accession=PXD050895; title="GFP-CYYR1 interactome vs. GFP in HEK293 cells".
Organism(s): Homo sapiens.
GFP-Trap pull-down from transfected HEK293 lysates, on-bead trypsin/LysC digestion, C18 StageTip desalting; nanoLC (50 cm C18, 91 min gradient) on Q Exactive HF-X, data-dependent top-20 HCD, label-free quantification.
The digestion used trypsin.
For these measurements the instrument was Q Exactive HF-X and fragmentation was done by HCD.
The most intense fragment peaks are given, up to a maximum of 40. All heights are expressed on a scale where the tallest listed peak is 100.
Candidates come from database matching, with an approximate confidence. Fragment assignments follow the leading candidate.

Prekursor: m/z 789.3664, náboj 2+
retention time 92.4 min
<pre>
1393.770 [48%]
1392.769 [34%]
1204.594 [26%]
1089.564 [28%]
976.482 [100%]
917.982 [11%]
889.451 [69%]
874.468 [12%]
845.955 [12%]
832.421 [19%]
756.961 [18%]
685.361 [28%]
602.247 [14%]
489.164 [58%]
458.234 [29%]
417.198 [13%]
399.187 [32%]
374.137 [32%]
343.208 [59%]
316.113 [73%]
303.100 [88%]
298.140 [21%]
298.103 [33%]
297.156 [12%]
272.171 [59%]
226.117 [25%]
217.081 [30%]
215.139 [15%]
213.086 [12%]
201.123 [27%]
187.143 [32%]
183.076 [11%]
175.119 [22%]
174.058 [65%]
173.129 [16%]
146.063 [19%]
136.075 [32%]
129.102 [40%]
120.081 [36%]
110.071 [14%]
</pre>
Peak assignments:
imm F	120.081
a1	146.063
int. LS-28	173.129
b1	174.058
y1	175.119
int. LS	201.123
y2	272.171
int. EAD-18	298.103
b2	303.100
int. EAD	316.113
y3	343.208
b3	374.137
y4	458.234
b4	489.164
b5	602.247
y6	685.361
y8	889.451
y9	976.482
y10	1089.564
y11	1204.594
Top hit: (+42.01)-MEADLSGFNIDAPR, very high
Chemical formula: C67H104N18O24S
Calculated monoisotopic mass: 1576.7192 Da
Precursor error: -0.6 ppm
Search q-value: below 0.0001
Protein's organism: Homo sapiens
Precursor neutral mass: 1576.718 Da
Order not shown by the fragments: G7-F8, N9-I10